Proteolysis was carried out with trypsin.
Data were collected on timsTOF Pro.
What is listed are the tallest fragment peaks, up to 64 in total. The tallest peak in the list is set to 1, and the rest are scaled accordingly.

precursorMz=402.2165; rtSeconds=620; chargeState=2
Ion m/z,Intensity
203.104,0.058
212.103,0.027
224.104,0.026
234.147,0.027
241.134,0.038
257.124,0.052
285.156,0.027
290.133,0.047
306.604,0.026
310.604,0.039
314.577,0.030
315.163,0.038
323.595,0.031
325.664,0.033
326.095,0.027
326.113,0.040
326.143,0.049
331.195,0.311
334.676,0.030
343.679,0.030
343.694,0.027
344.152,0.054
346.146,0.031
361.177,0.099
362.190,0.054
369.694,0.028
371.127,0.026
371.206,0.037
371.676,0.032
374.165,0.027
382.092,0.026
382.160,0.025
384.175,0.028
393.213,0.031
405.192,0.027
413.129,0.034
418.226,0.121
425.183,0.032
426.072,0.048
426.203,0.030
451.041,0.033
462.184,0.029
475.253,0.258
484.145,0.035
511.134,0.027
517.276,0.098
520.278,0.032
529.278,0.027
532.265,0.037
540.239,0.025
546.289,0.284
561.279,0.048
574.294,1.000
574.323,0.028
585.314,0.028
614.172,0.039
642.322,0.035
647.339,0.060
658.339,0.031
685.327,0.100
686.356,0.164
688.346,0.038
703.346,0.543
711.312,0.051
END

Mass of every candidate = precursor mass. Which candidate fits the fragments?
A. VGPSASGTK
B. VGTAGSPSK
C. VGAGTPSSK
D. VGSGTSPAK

VGTAGSPSK, labeled B. Number of matched b and y ions: 1 for A, 6 for B, 4 for C and 1 for D.

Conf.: almost certain
Peak annotations:
234.147  y2
315.163  y7-H2O(2+)
331.195  y3
343.679  y8-H2O(2+)
393.213  precursor-H2O(2+)
418.226  y4
475.253  y5
546.289  y6
647.339  y7
686.356  y8-H2O